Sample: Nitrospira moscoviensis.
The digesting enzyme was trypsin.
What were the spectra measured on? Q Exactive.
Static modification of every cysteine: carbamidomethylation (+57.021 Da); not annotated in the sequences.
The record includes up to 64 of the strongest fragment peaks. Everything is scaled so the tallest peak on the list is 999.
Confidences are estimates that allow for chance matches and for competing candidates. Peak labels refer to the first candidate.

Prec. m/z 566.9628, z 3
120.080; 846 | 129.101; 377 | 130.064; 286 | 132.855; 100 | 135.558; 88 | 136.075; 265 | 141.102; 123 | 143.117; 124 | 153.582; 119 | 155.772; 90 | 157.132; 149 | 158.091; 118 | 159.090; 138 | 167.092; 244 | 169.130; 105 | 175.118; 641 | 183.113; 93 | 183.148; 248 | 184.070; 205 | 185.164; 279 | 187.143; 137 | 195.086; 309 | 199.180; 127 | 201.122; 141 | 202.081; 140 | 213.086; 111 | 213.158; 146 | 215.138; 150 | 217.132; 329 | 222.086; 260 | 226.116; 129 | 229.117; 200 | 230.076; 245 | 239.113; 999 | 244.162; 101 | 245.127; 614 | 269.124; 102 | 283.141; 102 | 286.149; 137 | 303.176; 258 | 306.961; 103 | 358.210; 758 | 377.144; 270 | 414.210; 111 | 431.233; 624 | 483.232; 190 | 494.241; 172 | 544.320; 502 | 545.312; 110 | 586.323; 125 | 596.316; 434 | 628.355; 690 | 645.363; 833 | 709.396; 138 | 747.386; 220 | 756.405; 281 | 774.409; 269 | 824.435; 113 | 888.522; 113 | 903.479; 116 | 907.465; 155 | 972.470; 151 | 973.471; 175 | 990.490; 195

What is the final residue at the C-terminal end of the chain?
Arginine [R].

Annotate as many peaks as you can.
175.118 (y1 +R), 303.176 (y2 +Q), 431.233 (y3 +Q), 544.320 (y4 +L), 645.363 (y5 +T), 774.409 (y6 +E), 990.490 (y8 +DT), 239.113 (b2 +TH), 483.232 (b4 +PF), 596.316 (b5 +L), 709.396 (b6 +I), 824.435 (b7 +D), 158.091 (y1-NH3), 286.149 (y2-NH3), 414.210 (y3-NH3), 756.405 (y6-H2O), 972.470 (y8-H2O), 907.465 (b8-H2O), 187.143 (internal-TL-CO), 201.122 (internal-ID-CO), 215.138 (internal-TL), 217.132 (internal-PF-CO), 229.117 (internal-ID), 245.127 (internal-PF), 358.210 (internal-PFL), 586.323 (internal-PFLID), 120.080 (immonium F), 973.471 (y8-H2O 13C)

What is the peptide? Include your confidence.
THPFLIDTETLQQR 0.99

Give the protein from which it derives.
Sulfurtransferase (NITMOv2_3597, A0A0K2GGM9), residues 2 to 15.

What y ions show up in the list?
y1, y2, y3, y4, y5, y6 and y8.